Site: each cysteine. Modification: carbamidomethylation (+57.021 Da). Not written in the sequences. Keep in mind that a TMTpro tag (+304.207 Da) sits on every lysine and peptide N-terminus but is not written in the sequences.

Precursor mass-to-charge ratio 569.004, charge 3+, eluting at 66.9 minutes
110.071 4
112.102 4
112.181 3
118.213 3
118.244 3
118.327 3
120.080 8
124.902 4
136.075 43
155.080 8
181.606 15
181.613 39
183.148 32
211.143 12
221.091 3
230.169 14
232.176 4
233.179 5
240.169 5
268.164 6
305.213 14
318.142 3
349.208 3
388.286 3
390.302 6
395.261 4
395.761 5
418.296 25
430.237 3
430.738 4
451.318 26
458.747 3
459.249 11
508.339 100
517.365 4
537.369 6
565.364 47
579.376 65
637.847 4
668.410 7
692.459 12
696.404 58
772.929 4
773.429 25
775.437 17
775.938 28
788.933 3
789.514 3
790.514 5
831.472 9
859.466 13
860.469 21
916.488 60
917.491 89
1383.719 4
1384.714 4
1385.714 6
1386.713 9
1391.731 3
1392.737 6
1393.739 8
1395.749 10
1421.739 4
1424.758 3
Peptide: LFMYGPLAGK [0.99]
Modifications: only the fixed ones; Monoisotopic mass: 1703.9930 Da; Matched intensity: 59%; Backbone bonds with an ion: 9 of 9; Source protein: DmX-like protein 1 (DMXL1, Q9Y485); Residues: 1162-1171; Taxon: Homo sapiens; Measured neutral mass: 1703.990 Da; Residues whose order the peaks leave open: none
Ions assigned: 508.339 y2, 579.376 y3, 916.488 b5, 696.404 b3, 565.364 b2, 136.075 Y immonium, 183.148 int PL-CO, 451.318 y1, 418.296 b1, 305.213 tag ion, 859.466 b4, 692.459 y4, 211.143 int PL, 831.472 a4, 155.080 int GP, 120.080 F immonium, 668.410 a3, 268.164 int GPL, 390.302 a1, 537.369 a2, 395.261 y5++, 221.091 int YG, 318.142 int YGP, 789.514 y5

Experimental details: The sample originates from Homo sapiens. Peptides were produced with trypsin as the protease. Fragmentation by HCD; spectra measured on Orbitrap Eclipse.